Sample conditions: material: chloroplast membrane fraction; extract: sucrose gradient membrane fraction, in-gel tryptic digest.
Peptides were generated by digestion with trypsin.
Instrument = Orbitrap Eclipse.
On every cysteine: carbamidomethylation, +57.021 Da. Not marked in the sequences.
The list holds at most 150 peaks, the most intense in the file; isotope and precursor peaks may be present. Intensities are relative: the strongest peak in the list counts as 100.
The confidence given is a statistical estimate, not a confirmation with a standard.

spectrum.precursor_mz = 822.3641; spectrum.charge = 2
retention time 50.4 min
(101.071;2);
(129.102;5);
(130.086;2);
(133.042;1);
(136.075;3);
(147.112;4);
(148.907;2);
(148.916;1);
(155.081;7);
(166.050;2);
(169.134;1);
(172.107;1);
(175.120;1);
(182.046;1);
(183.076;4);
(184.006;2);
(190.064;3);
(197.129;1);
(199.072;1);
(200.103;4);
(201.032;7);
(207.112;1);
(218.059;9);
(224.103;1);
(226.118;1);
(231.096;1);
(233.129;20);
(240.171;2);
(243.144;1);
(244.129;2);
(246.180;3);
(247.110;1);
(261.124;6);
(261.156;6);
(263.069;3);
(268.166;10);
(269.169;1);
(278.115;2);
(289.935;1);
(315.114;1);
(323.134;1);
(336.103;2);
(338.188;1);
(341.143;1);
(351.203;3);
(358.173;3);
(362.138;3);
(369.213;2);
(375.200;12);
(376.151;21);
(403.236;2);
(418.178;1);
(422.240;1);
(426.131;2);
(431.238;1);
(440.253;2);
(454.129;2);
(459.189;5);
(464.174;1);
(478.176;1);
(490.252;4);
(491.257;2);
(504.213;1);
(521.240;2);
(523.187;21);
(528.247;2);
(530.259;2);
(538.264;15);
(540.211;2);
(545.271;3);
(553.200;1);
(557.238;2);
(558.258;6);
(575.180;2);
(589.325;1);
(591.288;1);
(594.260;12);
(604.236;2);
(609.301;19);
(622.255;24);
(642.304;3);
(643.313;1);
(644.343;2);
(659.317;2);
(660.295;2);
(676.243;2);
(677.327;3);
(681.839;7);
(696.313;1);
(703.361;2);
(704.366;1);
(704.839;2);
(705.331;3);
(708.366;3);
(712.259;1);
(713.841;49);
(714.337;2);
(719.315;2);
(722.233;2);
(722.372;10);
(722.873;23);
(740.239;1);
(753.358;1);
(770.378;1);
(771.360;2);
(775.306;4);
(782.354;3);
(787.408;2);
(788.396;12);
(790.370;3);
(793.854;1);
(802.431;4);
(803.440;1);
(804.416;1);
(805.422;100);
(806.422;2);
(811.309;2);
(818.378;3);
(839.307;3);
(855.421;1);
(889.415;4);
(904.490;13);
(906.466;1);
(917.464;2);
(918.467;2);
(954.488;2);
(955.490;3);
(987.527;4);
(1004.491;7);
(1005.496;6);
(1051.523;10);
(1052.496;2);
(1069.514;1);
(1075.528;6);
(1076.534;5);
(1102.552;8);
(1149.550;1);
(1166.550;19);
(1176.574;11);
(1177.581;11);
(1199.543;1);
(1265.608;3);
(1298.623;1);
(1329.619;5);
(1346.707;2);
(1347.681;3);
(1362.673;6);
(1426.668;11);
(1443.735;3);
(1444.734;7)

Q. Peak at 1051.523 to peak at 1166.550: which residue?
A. The residue matching the gap of 115.027 is aspartate (D), residue mass 115.027.

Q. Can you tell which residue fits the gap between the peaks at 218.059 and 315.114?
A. The distance between the peaks is 97.055, which fits the residue mass of proline (P), 97.053.

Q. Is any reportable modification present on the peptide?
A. Yes. Modification list: oxidation on M6.

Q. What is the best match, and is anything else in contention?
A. GCPYDM(ox)VPVAYNNK, 0.99

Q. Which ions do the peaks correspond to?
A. 129.102 [y(1)-18], 130.086 [y(1)-17], 133.042 [immonium C(cam)], 136.075 [immonium Y], 147.112 [y(1)], 169.134 [int VP-28], 190.064 [a(2)], 197.129 [int VP], 218.059 [b(2)], 233.129 [int PY-28], 243.144 [y(2)-18], 244.129 [y(2)-17], 247.110 [int M(ox)V], 261.124 [int PY], 261.156 [y(2)], 263.069 [int DM(ox)], 268.166 [int PVA], 269.169 [int PVA isotope], 278.115 [int YN], 315.114 [b(3)], 358.173 [y(3)-17], 362.138 [int DM(ox)V], 375.200 [y(3)], 376.151 [int PYD], 426.131 [int YDM(ox)], 459.189 [int DM(ox)VP], 478.176 [b(4)], 521.240 [y(4)-17], 523.187 [int PYDM(ox)], 538.264 [y(4)], 545.271 [int PVAYN], 609.301 [y(5)], 622.255 [int PYDM(ox)V], 659.317 [int PVAYNN], 676.243 [b(6)-64], 681.839 [y(12)-64(2+)], 704.839 [y(12)-18(2+)], 705.331 [y(12)-17(2+)], 708.366 [y(6)], 713.841 [y(12)(2+)], 714.337 [y(12)(2+) isotope], 722.233 [b(6)-18], 740.239 [b(6)], 775.306 [b(7)-64], 788.396 [y(7)-17], 790.370 [prec-64(2+)], 793.854 [y(13)(2+)], 805.422 [y(7)], 806.422 [y(7) isotope], 811.309 [a(7)], 839.307 [b(7)], 904.490 [y(8)], 987.527 [y(9)-64], 1051.523 [y(9)], 1102.552 [y(10)-64], 1166.550 [y(10)], 1329.619 [y(11)], 1362.673 [y(12)-64], 1426.668 [y(12)]

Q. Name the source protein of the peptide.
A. NAD(P)H-quinone oxidoreductase subunit U, chloroplastic (KIW84_053025, A0A9D4WP75, Pisum sativum), residues 102 to 115.

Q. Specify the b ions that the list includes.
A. b2, b3, b4, b6 and b7.

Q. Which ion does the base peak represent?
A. That's y(7) at m/z 805.422, in other words the last 7 residues (PVAYNNK), charge 1+.

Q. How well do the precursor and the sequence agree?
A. Calc. m/z 822.3633, error +1.0 ppm.